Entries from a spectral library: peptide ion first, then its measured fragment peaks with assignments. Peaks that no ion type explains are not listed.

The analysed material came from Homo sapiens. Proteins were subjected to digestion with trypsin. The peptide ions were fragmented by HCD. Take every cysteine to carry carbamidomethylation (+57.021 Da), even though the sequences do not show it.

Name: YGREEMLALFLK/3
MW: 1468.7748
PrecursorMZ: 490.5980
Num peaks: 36
102.056 13 Imm-E
104.054 26 Imm-M
112.088 13 Imm-R-NH3
120.081 100 Imm-F
129.103 41 y1-H2O
130.087 25 y1-NH3
136.076 81 Imm-Y
147.113 45 y1
157.134 19 internal LA-CO
185.129 23 internal LA
233.165 16 internal LF-CO
242.188 5 y2-H2O
260.198 43 y2
261.159 19 internal LF
286.150 13 internal RE
298.214 10 internal LAL
318.145 7 b5++
332.199 31 internal ALF
377.194 4 b3
383.664 5 b6++
407.266 35 y3
445.283 7 internal LALF
467.216 4 b8-NH3++
472.218 9 internal GREE
506.239 7 b4
520.349 25 y4
591.388 58 y5
607.284 13 a5
618.255 5 b5-NH3
635.280 60 b5
653.867 12 y11++
704.470 22 y6
738.326 16 a6
766.321 63 b6
879.410 11 b7
950.442 10 b8
ID confidence: confident, 99%

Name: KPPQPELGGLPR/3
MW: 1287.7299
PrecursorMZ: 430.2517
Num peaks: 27
101.072 10 Imm-Q
102.056 15 Imm-E
112.087 9 Imm-R-NH3
158.092 5 y1-NH3
175.119 25 y1
217.135 5 b4-H2O++
226.157 8 b2
228.134 6 internal LGG
255.146 28 y2-NH3
272.173 27 y2
274.663 4 b5++
323.172 14 internal PPQ
325.187 4 internal GGLP
339.188 4 b6++
385.256 5 y3
410.738 6 y8-H2O++
419.745 5 y8++
434.242 8 b4-NH3
442.279 19 y4
451.268 44 b4
499.300 100 y5
549.266 10 internal PPQPE
612.384 45 y6
677.364 20 b6
723.415 5 y7-H2O
741.430 6 y7
838.484 5 y8
ID confidence: confident, 99%

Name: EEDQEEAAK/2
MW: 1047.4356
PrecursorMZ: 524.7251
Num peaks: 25
84.045 75 Imm-E-H2O
84.082 77 Imm-K-NH3
88.040 28 Imm-D
101.072 11 Imm-Q
102.056 40 a1
129.103 92 y1-H2O
130.087 48 y1-NH3
147.113 100 y1
200.140 11 y2-H2O
218.151 55 y2
231.099 43 a2
241.082 77 b2-H2O
259.092 19 b2
289.187 58 y3
355.127 8 internal EDQ-H2O
356.112 34 b3-H2O
373.137 21 internal EDQ
387.169 14 y7-NH3++
400.219 19 y4-H2O
418.230 43 y4
529.261 15 y5-H2O
547.274 54 y5
658.304 39 y6-NH3
675.337 18 y6
790.358 48 y7
ID confidence: confident, 99%

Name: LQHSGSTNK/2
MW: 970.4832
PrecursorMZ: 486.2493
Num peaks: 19
84.045 3 Imm-Q-NH3
84.082 35 Imm-K-NH3
86.097 36 Imm-L/I
101.108 4 Imm-K
110.072 22 Imm-H
129.103 100 y1-H2O
130.087 11 y1-NH3
147.113 30 y1
225.124 6 y4++
242.152 8 b2
261.157 4 y2
356.674 8 y7-H2O++
365.678 21 y7++
379.213 4 b3
420.705 4 y8-H2O++
421.199 8 y8-NH3++
506.254 4 y5
593.288 13 y6
730.349 17 y7
ID confidence: confident, 99%